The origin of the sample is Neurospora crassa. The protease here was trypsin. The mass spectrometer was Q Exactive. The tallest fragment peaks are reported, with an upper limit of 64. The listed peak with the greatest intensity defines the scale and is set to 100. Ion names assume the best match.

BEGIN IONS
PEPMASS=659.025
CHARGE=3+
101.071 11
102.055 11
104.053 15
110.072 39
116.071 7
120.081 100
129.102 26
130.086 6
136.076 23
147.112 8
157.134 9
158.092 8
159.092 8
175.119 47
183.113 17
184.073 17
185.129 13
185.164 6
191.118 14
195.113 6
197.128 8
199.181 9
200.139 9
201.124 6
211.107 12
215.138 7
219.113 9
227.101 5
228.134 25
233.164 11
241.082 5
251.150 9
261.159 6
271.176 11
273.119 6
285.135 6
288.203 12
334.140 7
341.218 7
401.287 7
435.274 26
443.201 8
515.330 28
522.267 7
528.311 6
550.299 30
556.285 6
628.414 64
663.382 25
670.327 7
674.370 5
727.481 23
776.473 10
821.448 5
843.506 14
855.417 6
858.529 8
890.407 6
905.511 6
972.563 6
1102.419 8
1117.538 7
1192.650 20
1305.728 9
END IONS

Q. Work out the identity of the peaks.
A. 175.119 = y1 +R; 288.203 = y2 +L; 401.287 = y3 +L; 515.330 = y4 +N; 628.414 = y5 +L; 727.481 = y6 +V; 858.529 = y7 +M; 972.563 = y8 +N; 1192.650 = y10 +GY; 1305.728 = y11 +L; 228.134 = b2 +LN; 670.327 = b6; 1117.538 = b10; 158.092 = y1-NH3; 271.176 = y2-NH3; 211.107 = b2-NH3; 200.139 = a2; 191.118 = int AF-CO; 219.113 = int AF; 251.150 = int HL; 273.119 = int NSA; 285.135 = int FH; 341.218 = int LNL; 443.201 = int SAFH; 104.053 = imm(M); 110.072 = imm(H); 120.081 = imm(F); 136.076 = imm(Y)

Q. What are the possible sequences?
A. LNSAFHLGYNMVLNLLR
Conf.: 99%
Also possible: none

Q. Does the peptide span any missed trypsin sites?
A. Zero missed sites.